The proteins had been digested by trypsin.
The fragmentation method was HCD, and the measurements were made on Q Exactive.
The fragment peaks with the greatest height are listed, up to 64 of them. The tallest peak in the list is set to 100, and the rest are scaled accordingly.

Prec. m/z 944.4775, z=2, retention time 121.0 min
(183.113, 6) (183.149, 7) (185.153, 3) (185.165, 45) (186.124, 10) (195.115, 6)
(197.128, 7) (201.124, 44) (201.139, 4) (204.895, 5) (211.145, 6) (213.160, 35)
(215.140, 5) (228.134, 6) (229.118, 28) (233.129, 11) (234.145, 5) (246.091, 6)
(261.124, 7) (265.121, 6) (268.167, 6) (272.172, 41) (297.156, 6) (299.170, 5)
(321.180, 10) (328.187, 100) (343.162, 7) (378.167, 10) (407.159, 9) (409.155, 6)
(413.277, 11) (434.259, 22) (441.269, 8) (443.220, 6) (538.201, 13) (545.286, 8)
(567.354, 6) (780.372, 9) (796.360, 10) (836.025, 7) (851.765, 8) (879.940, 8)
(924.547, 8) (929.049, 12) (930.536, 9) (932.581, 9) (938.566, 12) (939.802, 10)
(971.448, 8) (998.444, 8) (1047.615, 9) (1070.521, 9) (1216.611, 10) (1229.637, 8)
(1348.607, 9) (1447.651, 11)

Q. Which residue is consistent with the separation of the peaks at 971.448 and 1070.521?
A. That is a gap of 99.073, so it matches valine (V) (residue mass 99.068).

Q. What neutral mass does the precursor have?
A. Taking the proton mass 1.00728 off the m/z and then multiplying by 2 gives 1886.940 Da.

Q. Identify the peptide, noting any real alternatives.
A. IVDIVDYVMNYEISSK [99%]

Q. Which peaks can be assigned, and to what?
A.
m/z 185.165: a2
m/z 213.160: b2
m/z 234.145: y2
m/z 321.180: y3
m/z 328.187: b3
m/z 378.167: int. VDY
m/z 407.159: int. NYE
m/z 409.155: int. MNY
m/z 413.277: a4
m/z 434.259: y4
m/z 441.269: b4
m/z 545.286: y5-H2O
m/z 971.448: y8
m/z 1070.521: y9
m/z 1348.607: y11

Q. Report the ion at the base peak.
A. The peak at m/z 328.187 is b3: the first 3 residues (IVD), charge 1+.

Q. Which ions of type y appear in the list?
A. y2, y3, y4, y8, y9 and y11.

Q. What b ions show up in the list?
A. b2, b3 and b4.